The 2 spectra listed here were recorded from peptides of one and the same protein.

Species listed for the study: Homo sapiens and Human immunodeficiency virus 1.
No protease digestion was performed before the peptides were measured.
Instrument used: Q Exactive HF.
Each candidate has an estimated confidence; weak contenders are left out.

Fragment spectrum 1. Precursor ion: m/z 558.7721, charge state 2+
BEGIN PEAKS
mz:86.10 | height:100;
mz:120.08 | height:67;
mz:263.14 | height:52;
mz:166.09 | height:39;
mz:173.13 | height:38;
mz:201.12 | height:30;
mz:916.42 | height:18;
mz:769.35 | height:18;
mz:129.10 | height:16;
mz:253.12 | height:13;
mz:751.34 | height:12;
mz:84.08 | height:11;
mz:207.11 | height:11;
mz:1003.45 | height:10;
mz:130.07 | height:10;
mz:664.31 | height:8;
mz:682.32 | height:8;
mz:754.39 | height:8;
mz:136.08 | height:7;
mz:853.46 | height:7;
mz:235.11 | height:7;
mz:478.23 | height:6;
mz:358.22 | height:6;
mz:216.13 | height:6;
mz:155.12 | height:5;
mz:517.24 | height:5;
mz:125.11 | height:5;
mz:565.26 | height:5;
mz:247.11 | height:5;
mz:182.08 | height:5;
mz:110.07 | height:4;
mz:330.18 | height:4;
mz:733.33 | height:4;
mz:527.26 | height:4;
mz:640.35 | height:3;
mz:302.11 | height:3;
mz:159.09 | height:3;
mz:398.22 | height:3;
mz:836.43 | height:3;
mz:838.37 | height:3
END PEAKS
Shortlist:
1. LSFSKDWSF, firm
What each peak is:
  84.08 K-NH3 immonium
  86.10 L/I immonium
  120.08 F immonium
  159.09 W immonium
  166.09 y1
  173.13 a2
  201.12 b2
  216.13 internal SK
  235.11 y2-H2O
  253.12 y2
  302.11 internal DW
  330.18 b3-H2O
  478.23 internal FSKD
  517.24 internal SKDW
  664.31 y5-H2O
  682.32 y5
  751.34 y6-H2O
  769.35 y6
  916.42 y7
  1003.45 y8

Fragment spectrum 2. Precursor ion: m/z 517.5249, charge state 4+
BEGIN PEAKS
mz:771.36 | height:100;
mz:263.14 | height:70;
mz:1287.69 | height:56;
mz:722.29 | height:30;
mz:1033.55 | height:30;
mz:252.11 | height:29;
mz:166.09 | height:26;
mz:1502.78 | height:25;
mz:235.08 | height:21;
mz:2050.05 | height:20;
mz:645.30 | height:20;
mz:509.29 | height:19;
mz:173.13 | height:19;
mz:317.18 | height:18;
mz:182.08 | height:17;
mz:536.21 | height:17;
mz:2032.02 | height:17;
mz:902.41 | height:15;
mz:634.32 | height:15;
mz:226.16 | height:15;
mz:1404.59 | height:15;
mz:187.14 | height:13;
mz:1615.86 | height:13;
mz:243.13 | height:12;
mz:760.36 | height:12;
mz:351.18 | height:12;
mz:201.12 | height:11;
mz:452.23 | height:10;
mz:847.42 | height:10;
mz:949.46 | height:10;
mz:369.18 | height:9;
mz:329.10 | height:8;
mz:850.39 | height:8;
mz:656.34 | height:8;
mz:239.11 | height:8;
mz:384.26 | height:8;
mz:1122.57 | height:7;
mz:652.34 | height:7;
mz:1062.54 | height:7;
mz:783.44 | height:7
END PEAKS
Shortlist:
1. NHVTLSQPKIVKWDRDM, firm
What each peak is:
  235.08 b2-NH3
  252.11 b2
  351.18 b3
  452.23 b4
  536.21 y4
  652.34 b6
  722.29 y5
  850.39 y6
  949.46 y7
  1062.54 y8
  1287.69 y10
  1502.78 y12
  1615.86 y13

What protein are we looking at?
Beta-2-microglobulin (B2M, P61769, Homo sapiens).

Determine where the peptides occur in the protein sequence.
LSFSKDWSF (74-82), NHVTLSQPKIVKWDRDM (103-119).

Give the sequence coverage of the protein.
That is 26 of 119 residues, so 22%.